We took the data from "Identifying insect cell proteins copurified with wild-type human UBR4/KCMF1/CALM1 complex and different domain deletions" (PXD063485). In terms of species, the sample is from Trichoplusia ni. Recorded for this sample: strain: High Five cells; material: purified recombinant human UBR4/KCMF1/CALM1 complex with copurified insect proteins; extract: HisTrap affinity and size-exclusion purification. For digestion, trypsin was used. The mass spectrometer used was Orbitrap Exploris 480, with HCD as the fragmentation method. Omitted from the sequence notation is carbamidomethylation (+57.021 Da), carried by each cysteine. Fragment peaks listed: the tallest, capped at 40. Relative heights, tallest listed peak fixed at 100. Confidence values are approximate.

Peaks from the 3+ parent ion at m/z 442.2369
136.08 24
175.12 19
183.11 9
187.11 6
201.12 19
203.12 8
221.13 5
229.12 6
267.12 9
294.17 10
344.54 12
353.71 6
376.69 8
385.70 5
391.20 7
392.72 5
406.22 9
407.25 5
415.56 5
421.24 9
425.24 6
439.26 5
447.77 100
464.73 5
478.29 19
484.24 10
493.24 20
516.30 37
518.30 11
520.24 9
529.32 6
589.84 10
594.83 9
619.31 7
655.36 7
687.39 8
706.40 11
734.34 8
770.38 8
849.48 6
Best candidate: RHIAIDVETDR - confident
Molecular formula: C55H93N19O19 | Theoretical neutral mass: 1323.6895 Da | Precursor error: -0.5 ppm | Share of listed intensity explained: 21% | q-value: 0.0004 | Protein's organism: Trichoplusia ni | Order not shown by the fragments: R1-H2, T9-D10
Peaks accounted for: 175.12 (y1), 294.17 (b2), 353.71 (b6++), 391.20 (y3), 407.25 (b3), 478.29 (b4), 520.24 (y4), 619.31 (y5), 706.40 (b6), 734.34 (y6)